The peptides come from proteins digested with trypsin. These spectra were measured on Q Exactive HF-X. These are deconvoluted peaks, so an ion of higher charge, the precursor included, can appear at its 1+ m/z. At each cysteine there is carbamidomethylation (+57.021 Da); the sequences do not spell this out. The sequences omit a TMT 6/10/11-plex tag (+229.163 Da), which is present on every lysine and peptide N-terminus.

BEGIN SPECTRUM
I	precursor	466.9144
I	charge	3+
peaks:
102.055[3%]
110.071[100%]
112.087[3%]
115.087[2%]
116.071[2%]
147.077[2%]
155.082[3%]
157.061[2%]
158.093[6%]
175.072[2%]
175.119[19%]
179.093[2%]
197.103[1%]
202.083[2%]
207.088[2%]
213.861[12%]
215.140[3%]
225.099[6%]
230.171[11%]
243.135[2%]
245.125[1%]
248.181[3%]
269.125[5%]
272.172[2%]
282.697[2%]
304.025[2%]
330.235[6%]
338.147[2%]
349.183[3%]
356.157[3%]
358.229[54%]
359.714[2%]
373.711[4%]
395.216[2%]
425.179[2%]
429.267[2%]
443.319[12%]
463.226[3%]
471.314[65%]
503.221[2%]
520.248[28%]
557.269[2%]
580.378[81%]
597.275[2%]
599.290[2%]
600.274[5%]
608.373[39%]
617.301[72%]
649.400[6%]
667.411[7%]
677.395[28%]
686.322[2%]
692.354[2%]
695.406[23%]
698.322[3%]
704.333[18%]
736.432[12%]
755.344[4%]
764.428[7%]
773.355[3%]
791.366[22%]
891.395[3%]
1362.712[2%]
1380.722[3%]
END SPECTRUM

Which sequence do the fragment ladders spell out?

The neutral mass of the precursor (m/z 466.9144, 3+) is 1397.721 Da.

From the C-terminus, the y series, with water plus one proton (19.018) as its origin:
y1 175.119: +156.101 = R
y3 349.183: +174.064 = a gap consistent with S + S
y4 463.226: +114.043 = N
y5 520.248: +57.022 = G
y6 617.301: +97.053 = P
y7 704.333: +87.032 = S
y8 791.366: +87.033 = S
Remainder from the last y ion to MH+: 607.36 = a gap (residues unknown)

b series, read from the N-terminus, beginning at a proton (1.007):
b1 358.229: +357.222 = Q with the terminal +229.16
b2 471.314: +113.085 = L/I
b3 608.373: +137.059 = H
b4 695.406: +87.033 = S

The steps fix QLHSSPGN[gap 174.064]R, where a mass stands for residues that they leave open. Leu and Ile weigh the same, so both are written L.

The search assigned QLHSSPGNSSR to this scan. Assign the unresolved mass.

- SS: calculated 174.064, observed 174.064
The whole peptide comes to 1397.721 Da, against 1397.721 measured.

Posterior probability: 99%
Annotated peaks: {"y1": 175.119, "y3": 349.183, "y4": 463.226, "y5": 520.248, "y6": 617.301, "y7": 704.333, "y8": 791.366, "b1": 358.229, "b2": 471.314, "b3": 608.373, "b4": 695.406, "y1-NH3": 158.093, "y2-NH3": 245.125, "y5-NH3": 503.221, "y6-H2O": 599.290, "y6-NH3": 600.274, "y7-H2O": 686.322, "y8-H2O": 773.355, "b4-H2O": 677.395, "b5-H2O": 764.428, "a1": 330.235, "a2": 443.319, "a3": 580.378, "a4": 667.411, "int(SS-CO)": 147.077, "int(PG)": 155.082, "int(SS-H2O)": 157.061, "int(SS)": 175.072, "int(HS-CO)": 197.103, "int(NS)": 202.083, "int(HS-H2O)": 207.088, "int(HS)": 225.099, "int(PGN)": 269.125, "int(SPGN)": 356.157, "immonium H": 110.071, "immonium R-NH3": 112.087, "tag ion": 230.171}